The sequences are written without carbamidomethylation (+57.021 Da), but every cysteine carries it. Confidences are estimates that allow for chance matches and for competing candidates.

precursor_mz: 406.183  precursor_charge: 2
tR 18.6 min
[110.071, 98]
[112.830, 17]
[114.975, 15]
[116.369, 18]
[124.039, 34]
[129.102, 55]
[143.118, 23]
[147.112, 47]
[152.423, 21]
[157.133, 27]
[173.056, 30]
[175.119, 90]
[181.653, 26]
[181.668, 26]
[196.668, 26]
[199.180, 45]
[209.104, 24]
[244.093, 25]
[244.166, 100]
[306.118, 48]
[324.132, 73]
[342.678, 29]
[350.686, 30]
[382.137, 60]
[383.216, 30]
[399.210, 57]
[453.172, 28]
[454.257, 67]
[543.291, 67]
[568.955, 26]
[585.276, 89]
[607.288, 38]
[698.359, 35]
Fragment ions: 147.112 (y_1), 244.166 (y_2), 382.137 (b_3), 453.172 (b_4), 129.102 (y_1-H2O), 324.132 (int. HAD), 110.071 (imm. H)
ID: DEHADPK
Reliability: 95%
Not ruled out: -
Modified residues: none; Elemental formula: C33H50N10O14; Calculated mass: 810.3508 Da; Bond coverage: 4 of 6; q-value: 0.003; Taxon: Mycobacterium tuberculosis; Neutral mass: 810.351 Da; Termini: one end was not made by the enzyme; Order not fixed by the main ion series: D1-H3

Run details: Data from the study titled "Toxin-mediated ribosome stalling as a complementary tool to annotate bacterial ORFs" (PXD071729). The sample was obtained from Mycobacterium tuberculosis H37Rv. The protein sample was treated with trypsin for digestion. These spectra were measured on Orbitrap Eclipse.